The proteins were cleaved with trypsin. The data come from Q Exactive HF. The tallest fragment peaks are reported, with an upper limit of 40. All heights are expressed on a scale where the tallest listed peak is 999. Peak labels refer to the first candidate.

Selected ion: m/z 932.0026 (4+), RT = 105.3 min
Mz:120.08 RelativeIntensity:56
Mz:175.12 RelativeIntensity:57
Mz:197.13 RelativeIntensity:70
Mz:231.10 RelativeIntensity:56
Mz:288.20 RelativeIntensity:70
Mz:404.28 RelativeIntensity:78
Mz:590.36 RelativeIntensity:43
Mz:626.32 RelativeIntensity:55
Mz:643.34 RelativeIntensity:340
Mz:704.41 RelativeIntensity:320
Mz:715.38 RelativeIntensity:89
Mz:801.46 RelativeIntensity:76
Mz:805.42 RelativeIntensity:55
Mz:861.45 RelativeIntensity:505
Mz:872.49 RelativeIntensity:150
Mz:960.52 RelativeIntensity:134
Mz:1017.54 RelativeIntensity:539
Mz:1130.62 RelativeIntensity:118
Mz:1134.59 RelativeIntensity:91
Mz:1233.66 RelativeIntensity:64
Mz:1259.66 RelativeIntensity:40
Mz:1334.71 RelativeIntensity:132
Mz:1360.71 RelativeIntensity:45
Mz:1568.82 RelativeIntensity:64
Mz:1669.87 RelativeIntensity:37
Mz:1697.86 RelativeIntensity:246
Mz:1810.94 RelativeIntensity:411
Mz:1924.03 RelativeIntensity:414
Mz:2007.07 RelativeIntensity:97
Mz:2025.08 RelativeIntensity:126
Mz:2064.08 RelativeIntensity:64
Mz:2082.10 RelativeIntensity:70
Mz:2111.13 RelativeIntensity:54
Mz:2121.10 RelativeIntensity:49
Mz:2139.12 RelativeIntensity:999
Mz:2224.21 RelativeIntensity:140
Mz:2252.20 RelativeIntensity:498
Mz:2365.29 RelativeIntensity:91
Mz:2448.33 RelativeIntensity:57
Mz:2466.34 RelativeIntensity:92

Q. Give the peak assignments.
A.
120.08 → F immonium
175.12 → y1
231.10 → int(TE)
288.20 → y2
404.28 → b1
590.36 → b2
626.32 → y5-NH3
643.34 → y5
704.41 → b3
801.46 → b4
861.45 → y7
872.49 → b5
960.52 → y8
1017.54 → y9
1130.62 → y10
1134.59 → b7
1233.66 → b8
1259.66 → y11
1334.71 → b9
1360.71 → y12
1568.82 → b11
1669.87 → a12
1697.86 → b12
1810.94 → b13
1924.03 → b14
2007.07 → b15-H2O
2025.08 → b15
2064.08 → b16-H2O
2082.10 → b16
2111.13 → a17
2121.10 → b17-H2O
2139.12 → b17
2224.21 → a18
2252.20 → b18
2365.29 → b19
2448.33 → b20-H2O
2466.34 → b20

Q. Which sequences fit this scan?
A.
1. [TMTpro]-VWNPAFDVTPHELITGGIITELGVFAPEELR [99%]

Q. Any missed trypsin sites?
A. Zero missed sites.

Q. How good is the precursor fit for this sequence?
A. We calculate m/z 932.0032, so the error is -0.6 ppm.

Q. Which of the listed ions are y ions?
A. y1, y2, y5, y7, y8, y9, y10, y11 and y12.

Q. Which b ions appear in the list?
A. b1, b2, b3, b4, b5, b7, b8, b9, b11, b12, b13, b14, b15, b16, b17, b18, b19 and b20.